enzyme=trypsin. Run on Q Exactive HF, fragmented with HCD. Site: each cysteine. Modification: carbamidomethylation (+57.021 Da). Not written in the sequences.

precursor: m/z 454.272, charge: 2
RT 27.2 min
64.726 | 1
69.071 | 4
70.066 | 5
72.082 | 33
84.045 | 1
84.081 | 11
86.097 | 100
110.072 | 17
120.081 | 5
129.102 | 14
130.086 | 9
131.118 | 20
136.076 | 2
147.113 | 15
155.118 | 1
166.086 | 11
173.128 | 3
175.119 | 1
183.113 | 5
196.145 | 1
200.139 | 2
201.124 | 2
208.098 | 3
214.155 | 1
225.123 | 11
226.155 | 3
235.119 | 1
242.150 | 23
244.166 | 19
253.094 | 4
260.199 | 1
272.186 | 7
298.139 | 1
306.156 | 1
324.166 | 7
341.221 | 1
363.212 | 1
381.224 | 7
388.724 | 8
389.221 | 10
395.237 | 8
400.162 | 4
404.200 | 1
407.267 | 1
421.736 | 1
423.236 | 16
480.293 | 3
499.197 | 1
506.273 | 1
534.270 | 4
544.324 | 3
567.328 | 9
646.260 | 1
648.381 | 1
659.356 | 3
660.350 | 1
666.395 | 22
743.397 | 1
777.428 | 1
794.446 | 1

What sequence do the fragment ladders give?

Precursor at m/z 454.272 and 2+, hence neutral mass 906.529 Da.

y series, C-terminal end first, starting from the mass of water plus a proton (19.018):
y1 147.113: +128.095 = K
y2 244.166: +97.053 = P
y3 381.224: +137.058 = H
y4 480.293: +99.069 = V
y5 567.328: +87.035 = S
y6 666.395: +99.067 = V
y7 794.446: +128.051 = Q
End of the y ladder to MH+: 113.09 = L/I

b-ion ladder, read starting at the N-terminus, from a single proton (1.007):
b2 242.150: +241.143 = a gap that fits L/I + Q (order open)
b3 341.221: +99.071 = V

The matched peptide is IQVSVHPK, calculated mass 906.529 Da. Caveat: nothing in these steps tells L from I.

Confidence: 99%
Fragment assignments: 147.113: y1, 244.166: y2, 381.224: y3, 480.293: y4, 567.328: y5, 666.395: y6, 794.446: y7, 242.150: b2, 341.221: b3, 129.102: y1-H2O, 130.086: y1-NH3, 226.155: y2-H2O, 363.212: y3-H2O, 648.381: y6-H2O, 777.428: y7-NH3, 388.724: y7-H2O 2+, 389.221: y7-NH3 2+, 225.123: b2-NH3, 214.155: a2, 235.119: int. HP, 306.156: int. SVH-H2O, 324.166: int. SVH, 423.236: int. VSVH, 70.066: immonium P, 72.082: immonium V, 84.045: immonium Q-NH3, 84.081: immonium K-NH3, 86.097: immonium L/I, 110.072: immonium H
Probably mixed in: VM[+15.9949]DHFIK/2 at m/z 453.23, with 260.199: y2, 407.267: y3, 499.197: b4, 544.324: y4, 659.356: y5